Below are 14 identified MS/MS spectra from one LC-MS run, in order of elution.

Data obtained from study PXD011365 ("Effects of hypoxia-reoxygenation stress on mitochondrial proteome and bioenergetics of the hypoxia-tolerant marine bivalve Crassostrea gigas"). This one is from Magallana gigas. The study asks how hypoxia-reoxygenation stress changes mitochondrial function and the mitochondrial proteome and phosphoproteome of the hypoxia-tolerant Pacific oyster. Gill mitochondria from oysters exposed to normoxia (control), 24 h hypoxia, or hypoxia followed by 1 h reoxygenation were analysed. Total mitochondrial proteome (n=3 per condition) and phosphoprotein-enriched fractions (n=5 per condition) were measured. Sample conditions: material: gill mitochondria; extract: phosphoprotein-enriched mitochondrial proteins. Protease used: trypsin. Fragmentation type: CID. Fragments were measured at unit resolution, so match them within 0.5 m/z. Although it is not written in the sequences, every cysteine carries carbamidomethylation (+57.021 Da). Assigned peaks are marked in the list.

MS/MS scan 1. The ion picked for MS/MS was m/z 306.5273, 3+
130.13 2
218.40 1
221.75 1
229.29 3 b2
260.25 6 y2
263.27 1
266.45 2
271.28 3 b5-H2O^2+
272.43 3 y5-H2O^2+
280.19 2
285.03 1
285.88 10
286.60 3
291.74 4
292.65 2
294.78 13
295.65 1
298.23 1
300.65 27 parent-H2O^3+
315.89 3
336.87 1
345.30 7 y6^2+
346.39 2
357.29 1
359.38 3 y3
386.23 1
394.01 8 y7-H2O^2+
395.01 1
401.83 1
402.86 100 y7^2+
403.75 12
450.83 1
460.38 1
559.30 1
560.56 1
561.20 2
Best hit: IDKTTVLK [almost certain]
Monoisotopic mass: 916.5593 Da
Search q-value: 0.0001
Order not shown by the fragments: K3-T5, L7-K8

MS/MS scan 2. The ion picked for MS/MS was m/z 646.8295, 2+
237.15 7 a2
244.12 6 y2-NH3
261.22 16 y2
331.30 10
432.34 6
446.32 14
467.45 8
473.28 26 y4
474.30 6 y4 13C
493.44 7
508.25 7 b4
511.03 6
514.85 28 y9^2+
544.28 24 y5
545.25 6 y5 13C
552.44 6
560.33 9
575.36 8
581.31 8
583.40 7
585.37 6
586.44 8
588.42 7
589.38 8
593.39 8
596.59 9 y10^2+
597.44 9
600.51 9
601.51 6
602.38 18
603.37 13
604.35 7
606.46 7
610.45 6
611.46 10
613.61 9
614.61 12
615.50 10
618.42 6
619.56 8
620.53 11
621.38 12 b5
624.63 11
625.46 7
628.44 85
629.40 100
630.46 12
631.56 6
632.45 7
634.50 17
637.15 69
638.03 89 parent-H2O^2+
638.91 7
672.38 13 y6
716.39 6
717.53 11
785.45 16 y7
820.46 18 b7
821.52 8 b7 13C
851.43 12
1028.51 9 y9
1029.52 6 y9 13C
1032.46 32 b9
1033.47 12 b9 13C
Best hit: TYNELKAPDNK [almost certain]
Monoisotopic mass: 1291.6408 Da
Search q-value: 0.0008
Order not shown by the fragments: N3-E4, P8-D9, N10-K11

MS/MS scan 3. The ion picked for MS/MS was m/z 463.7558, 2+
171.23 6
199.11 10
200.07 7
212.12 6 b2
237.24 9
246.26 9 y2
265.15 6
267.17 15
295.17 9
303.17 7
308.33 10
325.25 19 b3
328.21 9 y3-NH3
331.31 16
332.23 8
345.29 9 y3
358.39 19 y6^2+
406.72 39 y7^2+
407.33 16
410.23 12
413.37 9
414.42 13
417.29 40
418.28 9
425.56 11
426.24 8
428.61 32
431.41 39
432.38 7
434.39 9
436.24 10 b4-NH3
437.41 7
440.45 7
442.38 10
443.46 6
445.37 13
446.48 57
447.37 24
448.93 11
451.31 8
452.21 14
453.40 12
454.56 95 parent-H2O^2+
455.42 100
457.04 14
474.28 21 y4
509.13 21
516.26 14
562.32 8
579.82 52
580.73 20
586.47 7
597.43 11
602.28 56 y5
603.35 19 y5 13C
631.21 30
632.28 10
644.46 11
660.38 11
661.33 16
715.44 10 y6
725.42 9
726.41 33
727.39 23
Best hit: NPIQEVAR [almost certain]
Monoisotopic mass: 925.4981 Da
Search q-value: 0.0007
Order not shown by the fragments: A7-R8

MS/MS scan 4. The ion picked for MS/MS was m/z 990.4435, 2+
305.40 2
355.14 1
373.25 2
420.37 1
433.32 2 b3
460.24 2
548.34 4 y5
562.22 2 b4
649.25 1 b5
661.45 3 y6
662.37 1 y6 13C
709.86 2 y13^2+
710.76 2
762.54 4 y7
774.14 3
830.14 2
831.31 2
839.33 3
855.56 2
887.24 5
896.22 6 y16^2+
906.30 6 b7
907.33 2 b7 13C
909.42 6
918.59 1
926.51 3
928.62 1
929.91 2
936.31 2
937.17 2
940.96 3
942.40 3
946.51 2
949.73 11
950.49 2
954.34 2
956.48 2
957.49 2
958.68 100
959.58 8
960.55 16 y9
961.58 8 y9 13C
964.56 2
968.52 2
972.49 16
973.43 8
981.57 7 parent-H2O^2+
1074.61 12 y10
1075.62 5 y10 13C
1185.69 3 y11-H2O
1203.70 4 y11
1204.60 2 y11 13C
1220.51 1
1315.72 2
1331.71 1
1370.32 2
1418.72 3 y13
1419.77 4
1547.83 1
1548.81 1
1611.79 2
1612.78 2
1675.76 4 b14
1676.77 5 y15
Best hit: (ac)-M(ox)NEESQENPTTLKDGTK [almost certain]
Monoisotopic mass: 1978.8790 Da
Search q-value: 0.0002
Order not shown by the fragments: P9-T10, K13-D14, G15-K17

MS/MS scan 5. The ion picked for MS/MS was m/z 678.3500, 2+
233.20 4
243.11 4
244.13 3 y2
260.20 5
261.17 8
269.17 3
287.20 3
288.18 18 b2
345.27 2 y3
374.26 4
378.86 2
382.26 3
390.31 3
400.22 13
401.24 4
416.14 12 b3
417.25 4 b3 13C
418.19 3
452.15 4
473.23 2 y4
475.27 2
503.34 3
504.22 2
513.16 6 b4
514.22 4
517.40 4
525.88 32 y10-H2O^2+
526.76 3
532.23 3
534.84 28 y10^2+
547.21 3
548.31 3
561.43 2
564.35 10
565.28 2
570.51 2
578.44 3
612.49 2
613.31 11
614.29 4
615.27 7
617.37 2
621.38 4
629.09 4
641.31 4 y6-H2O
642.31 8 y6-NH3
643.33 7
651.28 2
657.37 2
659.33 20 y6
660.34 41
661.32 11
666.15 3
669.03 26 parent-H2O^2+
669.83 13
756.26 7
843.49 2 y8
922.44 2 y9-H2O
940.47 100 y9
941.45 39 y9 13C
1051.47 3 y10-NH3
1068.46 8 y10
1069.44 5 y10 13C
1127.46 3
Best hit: TWQPSPSVQTPK [almost certain]
Monoisotopic mass: 1354.6881 Da
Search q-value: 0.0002
Order not shown by the fragments: T1-W2, S5-P6, S7-V8, P11-K12

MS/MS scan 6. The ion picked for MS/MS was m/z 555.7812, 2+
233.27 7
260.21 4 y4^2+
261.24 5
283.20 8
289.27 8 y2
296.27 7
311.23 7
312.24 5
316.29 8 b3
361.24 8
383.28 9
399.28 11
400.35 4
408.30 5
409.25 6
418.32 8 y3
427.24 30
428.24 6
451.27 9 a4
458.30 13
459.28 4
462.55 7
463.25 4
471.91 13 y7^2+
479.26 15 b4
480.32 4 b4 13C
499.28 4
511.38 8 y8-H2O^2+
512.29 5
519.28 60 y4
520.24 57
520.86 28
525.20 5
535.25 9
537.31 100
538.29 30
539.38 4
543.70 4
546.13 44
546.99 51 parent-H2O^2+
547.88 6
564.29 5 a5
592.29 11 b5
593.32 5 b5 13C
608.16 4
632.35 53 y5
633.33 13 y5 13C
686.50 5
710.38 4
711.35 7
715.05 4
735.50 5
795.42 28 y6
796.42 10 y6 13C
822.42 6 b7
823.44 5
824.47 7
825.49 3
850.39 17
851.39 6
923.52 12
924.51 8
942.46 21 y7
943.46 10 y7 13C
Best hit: APFYITENR [almost certain]
Monoisotopic mass: 1109.5506 Da
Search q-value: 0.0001
Order not shown by the fragments: A1-P2, N8-R9

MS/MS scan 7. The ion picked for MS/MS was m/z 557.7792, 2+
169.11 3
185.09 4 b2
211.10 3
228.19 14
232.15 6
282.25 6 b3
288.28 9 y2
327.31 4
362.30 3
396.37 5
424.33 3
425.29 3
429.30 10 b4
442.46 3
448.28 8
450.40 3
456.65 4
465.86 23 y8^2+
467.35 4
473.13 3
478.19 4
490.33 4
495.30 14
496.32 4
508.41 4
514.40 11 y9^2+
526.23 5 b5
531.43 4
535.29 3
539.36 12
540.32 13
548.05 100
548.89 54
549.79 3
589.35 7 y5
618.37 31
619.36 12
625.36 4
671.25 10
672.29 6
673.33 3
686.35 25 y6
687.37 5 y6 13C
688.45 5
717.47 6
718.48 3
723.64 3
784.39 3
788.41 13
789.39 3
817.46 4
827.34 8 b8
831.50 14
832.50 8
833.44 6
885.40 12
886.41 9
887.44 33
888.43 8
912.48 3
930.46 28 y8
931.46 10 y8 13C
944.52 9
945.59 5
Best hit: SPPFPGEDLR [almost certain]
Monoisotopic mass: 1113.5455 Da
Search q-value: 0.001
Order not shown by the fragments: G6-D8, L9-R10

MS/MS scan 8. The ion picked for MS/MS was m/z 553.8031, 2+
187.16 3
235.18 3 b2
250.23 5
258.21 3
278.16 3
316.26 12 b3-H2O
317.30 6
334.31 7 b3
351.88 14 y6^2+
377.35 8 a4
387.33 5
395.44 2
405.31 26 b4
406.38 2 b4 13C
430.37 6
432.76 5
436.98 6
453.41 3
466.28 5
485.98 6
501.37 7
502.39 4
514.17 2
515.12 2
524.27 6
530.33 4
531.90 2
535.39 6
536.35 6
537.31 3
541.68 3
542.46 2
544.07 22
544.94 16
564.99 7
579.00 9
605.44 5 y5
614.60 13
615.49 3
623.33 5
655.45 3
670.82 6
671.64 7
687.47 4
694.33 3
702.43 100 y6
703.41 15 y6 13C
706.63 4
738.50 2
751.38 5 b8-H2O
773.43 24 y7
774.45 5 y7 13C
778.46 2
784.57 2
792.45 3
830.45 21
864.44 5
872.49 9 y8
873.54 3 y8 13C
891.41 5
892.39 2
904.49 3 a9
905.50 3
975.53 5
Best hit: FSVAPPGLYR [highly likely]
Monoisotopic mass: 1105.5920 Da
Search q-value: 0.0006
Order not shown by the fragments: F1-S2, P6-R10

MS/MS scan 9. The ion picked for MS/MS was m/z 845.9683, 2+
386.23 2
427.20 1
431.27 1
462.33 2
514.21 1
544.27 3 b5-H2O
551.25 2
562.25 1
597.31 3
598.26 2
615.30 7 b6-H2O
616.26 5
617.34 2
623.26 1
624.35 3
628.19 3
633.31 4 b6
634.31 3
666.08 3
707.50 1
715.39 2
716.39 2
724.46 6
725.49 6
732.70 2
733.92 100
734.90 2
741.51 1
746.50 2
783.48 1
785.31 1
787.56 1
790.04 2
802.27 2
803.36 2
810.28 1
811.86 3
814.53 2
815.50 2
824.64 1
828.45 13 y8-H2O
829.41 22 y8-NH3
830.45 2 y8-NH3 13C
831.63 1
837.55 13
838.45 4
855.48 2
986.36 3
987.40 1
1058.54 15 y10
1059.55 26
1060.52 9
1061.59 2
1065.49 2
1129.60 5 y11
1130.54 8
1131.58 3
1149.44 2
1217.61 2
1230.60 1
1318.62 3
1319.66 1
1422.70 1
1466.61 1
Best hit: IIM(ox)TSAPDTGLLTTIK [highly likely]
Monoisotopic mass: 1689.9223 Da
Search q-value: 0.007
Order not shown by the fragments: I1-S5, P7-K16

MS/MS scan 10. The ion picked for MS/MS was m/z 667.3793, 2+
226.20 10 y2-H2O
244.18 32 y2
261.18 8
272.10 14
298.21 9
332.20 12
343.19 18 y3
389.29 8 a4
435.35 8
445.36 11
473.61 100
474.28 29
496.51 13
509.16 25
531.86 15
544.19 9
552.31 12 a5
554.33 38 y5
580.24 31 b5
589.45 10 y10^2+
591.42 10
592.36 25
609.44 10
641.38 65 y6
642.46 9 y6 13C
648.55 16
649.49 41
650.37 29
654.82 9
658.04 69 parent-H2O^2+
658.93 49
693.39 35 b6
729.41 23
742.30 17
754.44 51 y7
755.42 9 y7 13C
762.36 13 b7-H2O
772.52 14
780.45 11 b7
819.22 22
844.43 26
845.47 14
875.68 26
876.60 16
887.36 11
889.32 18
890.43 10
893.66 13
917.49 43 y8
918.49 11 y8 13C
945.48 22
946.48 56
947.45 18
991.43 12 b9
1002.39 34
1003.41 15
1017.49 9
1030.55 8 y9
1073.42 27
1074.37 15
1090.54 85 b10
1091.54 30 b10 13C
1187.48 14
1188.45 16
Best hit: VGFLYLSPNVPK [almost certain]
Monoisotopic mass: 1332.7442 Da
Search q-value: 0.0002
Order not shown by the fragments: V1-G2, P8-N9, P11-K12

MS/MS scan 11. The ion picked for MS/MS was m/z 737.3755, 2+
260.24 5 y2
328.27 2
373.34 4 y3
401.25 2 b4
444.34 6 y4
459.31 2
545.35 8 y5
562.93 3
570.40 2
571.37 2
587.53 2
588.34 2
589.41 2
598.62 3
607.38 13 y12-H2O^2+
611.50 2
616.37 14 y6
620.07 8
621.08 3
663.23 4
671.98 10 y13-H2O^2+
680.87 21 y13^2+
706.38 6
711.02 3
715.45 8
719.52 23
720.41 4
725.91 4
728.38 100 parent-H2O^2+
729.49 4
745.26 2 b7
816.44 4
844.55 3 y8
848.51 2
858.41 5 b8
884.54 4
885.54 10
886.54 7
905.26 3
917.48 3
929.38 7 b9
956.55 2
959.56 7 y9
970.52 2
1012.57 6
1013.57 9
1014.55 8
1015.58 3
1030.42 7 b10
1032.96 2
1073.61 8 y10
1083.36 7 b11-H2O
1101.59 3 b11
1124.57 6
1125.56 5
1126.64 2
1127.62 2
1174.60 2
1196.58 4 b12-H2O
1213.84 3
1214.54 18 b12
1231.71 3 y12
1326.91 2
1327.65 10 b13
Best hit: (ac)-AEGTNDDLATAILK [almost certain]
Monoisotopic mass: 1472.7359 Da
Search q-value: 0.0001
Order not shown by the fragments: G3-T4

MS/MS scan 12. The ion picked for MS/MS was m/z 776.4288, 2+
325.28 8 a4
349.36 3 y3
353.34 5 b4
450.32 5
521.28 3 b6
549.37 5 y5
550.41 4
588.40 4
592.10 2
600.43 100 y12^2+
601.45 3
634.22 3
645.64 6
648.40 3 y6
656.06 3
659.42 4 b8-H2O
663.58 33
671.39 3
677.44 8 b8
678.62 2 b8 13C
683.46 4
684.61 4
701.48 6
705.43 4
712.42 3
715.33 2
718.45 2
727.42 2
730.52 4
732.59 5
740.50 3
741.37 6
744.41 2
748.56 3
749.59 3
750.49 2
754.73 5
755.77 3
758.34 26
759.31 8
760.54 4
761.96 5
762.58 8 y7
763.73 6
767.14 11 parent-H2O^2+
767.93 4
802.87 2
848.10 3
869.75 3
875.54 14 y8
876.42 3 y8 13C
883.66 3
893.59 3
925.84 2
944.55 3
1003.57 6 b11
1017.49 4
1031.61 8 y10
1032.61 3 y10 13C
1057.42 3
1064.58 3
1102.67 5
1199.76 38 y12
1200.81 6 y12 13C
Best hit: (pyro)-QAGIPAGVLNVVTSSR [almost certain]
Monoisotopic mass: 1550.8417 Da
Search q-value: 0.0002
Order not shown by the fragments: Q1-I4, P5-A6, G7-V8, V12-T13, S14-R16

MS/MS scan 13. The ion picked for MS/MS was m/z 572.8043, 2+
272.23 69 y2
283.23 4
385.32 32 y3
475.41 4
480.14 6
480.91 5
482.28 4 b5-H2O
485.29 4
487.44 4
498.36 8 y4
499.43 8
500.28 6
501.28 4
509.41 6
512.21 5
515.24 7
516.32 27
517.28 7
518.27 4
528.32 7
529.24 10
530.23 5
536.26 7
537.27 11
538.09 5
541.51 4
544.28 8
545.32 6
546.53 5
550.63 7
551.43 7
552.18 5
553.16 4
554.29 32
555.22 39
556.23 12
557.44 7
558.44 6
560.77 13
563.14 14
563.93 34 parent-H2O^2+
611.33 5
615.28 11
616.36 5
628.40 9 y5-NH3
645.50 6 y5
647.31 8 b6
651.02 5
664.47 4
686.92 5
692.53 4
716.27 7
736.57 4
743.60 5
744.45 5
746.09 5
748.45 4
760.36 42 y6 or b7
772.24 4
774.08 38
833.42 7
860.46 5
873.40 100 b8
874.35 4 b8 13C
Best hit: (pyro)-QSVSDFLIPR [almost certain]
Monoisotopic mass: 1143.5924 Da
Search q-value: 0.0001
Order not shown by the fragments: Q1-D5, P9-R10

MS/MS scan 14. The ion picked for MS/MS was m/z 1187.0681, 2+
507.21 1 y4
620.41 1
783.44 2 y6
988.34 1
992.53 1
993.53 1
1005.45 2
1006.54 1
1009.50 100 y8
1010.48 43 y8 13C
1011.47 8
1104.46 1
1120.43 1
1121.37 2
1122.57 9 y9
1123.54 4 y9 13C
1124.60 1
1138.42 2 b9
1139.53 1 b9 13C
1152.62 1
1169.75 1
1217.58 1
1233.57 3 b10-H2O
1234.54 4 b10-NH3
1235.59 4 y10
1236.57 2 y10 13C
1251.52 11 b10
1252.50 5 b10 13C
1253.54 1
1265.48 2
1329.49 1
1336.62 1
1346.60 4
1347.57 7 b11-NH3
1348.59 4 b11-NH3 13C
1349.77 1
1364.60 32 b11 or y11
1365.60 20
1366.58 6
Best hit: VFIMDNCEELIPEYLNFAR [highly likely]
Monoisotopic mass: 2372.1181 Da
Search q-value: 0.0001
Order not shown by the fragments: V1-E9, P12-E13, Y14-L15, N16-R19